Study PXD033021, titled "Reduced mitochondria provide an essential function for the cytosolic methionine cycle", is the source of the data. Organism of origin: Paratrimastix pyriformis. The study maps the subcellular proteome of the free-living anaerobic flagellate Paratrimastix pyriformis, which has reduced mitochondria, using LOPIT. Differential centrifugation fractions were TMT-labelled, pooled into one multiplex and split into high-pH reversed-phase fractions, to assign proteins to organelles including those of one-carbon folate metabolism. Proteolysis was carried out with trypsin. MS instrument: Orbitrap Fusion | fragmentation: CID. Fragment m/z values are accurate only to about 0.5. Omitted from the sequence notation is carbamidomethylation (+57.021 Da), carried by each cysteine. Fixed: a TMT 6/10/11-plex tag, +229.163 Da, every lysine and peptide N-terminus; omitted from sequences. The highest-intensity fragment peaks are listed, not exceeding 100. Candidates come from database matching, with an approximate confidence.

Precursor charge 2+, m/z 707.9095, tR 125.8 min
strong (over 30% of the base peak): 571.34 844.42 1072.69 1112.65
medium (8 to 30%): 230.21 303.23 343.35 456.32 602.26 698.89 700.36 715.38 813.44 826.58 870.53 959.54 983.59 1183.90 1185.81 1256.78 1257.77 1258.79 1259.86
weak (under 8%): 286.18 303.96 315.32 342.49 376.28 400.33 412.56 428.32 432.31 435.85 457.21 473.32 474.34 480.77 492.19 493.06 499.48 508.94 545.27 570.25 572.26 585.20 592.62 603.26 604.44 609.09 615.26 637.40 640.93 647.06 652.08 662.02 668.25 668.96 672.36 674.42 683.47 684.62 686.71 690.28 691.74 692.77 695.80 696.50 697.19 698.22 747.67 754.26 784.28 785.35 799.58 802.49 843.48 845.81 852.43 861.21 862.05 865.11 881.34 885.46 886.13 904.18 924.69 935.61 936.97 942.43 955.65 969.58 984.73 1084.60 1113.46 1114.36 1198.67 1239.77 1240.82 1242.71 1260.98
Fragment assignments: 303.23 y3 | 432.31 y4 | 545.27 y5 | 602.26 y6 | 715.38 y7 | 844.42 y8 | 959.54 y9 | 1072.69 y10 | 343.35 b1 | 456.32 b2 | 571.34 b3 | 700.36 b4 | 813.44 b5 | 870.53 b6 | 983.59 b7 | 1112.65 b8 | 1240.82 b10 | 585.20 y6-NH3 | 942.43 y9-NH3 | 315.32 a1 | 428.32 a2 | 672.36 a4 | 955.65 a7 | 698.89 precursor-H2O²⁺ | 457.21 b2 M+1 | 572.26 b3 M+1 | 603.26 y6 M+1 | 984.73 b7 M+1 | 1113.46 b8 M+1
Putative peptide: LLDELGLEAGR
How sure: high, 99%
Mods: only the fixed ones | Elemental formula: C59[13C]4H108N15[15N]O20 | Precursor mass error: +1.0 ppm | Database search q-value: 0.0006 | Species: Paratrimastix pyriformis | Measured neutral mass: 1413.804 Da | Order taken from the database: A9-G10